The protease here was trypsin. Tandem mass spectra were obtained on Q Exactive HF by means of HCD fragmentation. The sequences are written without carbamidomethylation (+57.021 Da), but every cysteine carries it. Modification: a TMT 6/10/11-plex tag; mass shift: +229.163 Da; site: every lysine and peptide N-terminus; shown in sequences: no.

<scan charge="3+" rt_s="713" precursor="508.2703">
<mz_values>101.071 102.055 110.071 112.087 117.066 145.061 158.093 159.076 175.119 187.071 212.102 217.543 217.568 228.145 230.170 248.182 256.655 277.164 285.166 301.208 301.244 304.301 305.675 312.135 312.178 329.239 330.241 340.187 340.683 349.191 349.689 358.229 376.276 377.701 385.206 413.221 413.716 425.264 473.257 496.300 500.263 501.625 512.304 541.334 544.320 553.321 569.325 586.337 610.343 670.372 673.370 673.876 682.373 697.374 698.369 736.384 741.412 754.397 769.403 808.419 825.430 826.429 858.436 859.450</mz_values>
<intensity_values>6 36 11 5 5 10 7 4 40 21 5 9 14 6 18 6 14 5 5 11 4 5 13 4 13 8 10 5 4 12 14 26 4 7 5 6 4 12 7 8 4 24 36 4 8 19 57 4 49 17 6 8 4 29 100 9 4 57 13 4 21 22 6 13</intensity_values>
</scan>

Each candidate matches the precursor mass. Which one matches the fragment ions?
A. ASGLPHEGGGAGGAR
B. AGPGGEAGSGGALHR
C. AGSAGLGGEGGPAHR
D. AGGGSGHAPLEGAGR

The answer is B.

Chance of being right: 99%
Fragment assignments:
- E immonium, 102.055
- H immonium, 110.071
- R-NH3 immonium, 112.087
- int GS-CO, 117.066
- int GS, 145.061
- y1-NH3, 158.093
- int GE-CO, 159.076
- y1, 175.119
- int GE, 187.071
- int GPG, 212.102
- whole tag, 230.170
- y5^2, 277.164
- b1, 301.208
- y6^2, 305.675
- y2, 312.178
- y7-H2O^2, 340.187
- y7^2, 349.191
- b2, 358.229
- y8^2, 377.701
- y9^2, 413.221
- y3, 425.264
- y4, 496.300
- b4, 512.304
- a5, 541.334
- y5, 553.321
- b5, 569.325
- y6, 610.343
- a6, 670.372
- y7, 697.374
- b6, 698.369
- y8-H2O, 736.384
- a7, 741.412
- y8, 754.397
- b7, 769.403
- b8-H2O, 808.419
- y9, 825.430
- b8, 826.429